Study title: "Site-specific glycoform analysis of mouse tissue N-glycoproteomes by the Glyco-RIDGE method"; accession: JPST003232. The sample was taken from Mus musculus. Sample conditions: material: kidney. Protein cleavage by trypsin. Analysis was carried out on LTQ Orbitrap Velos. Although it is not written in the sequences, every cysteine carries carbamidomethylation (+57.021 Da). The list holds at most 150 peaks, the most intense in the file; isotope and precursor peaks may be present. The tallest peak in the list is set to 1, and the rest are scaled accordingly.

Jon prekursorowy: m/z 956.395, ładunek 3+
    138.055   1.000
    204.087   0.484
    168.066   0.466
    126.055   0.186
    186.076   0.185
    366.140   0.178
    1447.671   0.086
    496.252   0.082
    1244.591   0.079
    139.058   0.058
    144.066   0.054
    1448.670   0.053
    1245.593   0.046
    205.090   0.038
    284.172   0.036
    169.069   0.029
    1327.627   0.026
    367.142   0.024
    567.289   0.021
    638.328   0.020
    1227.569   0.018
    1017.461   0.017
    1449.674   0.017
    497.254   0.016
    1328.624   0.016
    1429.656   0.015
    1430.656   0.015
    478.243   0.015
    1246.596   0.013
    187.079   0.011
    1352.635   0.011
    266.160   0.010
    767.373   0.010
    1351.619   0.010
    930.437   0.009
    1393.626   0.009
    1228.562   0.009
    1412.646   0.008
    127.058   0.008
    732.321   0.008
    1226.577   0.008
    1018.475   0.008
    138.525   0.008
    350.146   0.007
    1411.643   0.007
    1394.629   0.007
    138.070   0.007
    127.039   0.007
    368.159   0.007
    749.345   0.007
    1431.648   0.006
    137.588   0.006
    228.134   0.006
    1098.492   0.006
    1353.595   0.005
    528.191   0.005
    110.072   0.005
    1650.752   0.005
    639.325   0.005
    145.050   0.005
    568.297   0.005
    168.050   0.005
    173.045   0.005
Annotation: 138.055 = ox HexNAc fragment | 139.058 = ox HexNAc fragment isotope | 144.066 = ox HexNAc fragment | 168.066 = ox HexNAc-2H2O | 169.069 = ox HexNAc-2H2O isotope | 186.076 = ox HexNAc-H2O | 187.079 = ox HexNAc-H2O isotope | 204.087 = ox HexNAc | 205.090 = ox HexNAc isotope | 266.160 = y2-H2O+ | 284.172 = y2+ | 350.146 = PDH internal | 366.140 = ox HexHexNAc | 367.142 = ox HexHexNAc isotope | 478.243 = y4-H2O+ | 496.252 = y4+ | 497.254 = y4+ isotope | 567.289 = y5+ | 568.297 = y5+ isotope | 638.328 = y6+ | 639.325 = y6+ isotope | 767.373 = y7+ | 1017.461 = y9+ | 1244.591 = Y0+ | 1245.593 = Y0+ isotope | 1246.596 = Y0+ 2nd isotope | 1447.671 = Y1+ | 1448.670 = Y1+ isotope | 1449.674 = Y1+ 2nd isotope
Putative peptide: N(+1622.58)LSYEAAPDHK, 0.90
Mods: an N-glycan of composition HexNAc4Hex5 on N1; Molecular formula: C116H183N19O64; Share of listed intensity explained: 87%; Backbone bonds with an ion: 6 of 10; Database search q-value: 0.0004; Protein: Cadherin-16 (Cdh16, O88338); Protein's organism: Mus musculus; Observed mass: 2866.163 Da; Order taken from the database: N1-L2, S3-Y4, P8-D9, H10-K11